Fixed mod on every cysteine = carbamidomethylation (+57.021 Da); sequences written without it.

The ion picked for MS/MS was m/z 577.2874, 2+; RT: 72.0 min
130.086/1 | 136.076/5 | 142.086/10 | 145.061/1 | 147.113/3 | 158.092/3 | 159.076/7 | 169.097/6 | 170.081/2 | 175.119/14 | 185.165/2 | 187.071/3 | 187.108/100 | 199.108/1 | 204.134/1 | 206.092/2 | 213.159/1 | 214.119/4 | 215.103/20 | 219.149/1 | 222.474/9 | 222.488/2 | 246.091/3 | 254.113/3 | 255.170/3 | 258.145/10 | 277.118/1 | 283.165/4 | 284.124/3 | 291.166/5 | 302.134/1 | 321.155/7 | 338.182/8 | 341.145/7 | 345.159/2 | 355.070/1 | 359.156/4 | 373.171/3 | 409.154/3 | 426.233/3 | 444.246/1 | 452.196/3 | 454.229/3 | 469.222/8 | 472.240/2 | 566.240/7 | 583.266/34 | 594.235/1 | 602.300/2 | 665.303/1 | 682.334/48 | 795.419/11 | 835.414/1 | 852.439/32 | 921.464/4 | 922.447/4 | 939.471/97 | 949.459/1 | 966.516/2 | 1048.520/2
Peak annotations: 175.119: y1 | 338.182: y2 | 469.222: y3 | 583.266: y4 | 682.334: y5 | 795.419: y6 | 852.439: y7 | 939.471: y8 | 215.103: b2 | 302.134: b3 | 359.156: b4 | 472.240: b5 | 158.092: y1-NH3 | 321.155: y2-NH3 | 452.196: y3-NH3 | 566.240: y4-NH3 | 665.303: y5-NH3 | 835.414: y7-NH3 | 921.464: y8-H2O | 922.447: y8-NH3 | 284.124: b3-H2O | 341.145: b4-H2O | 454.229: b5-H2O | 187.108: a2 | 444.246: a5 | 145.061: SG internal | 185.165: LV-CO internal | 213.159: LV internal | 214.119: VN internal | 246.091: NM internal | 258.145: SGL internal | 345.159: VNM internal | 409.154: NMY internal | 136.076: Imm-Y
Proposed peptides:
  DVSGLVNMYR, probability 0.99
Formula: C49H80N14O16S
Theoretical neutral mass: 1152.5597 Da
Mass error: +0.4 ppm
Matched intensity: 85%
Backbone bonds with an ion: 8 of 9
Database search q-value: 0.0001
Neutral mass: 1152.560 Da

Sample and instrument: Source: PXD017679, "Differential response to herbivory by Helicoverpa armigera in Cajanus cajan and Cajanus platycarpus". The sample is from Cajanus cajan. The protease here was trypsin. The instrument was Q Exactive HF.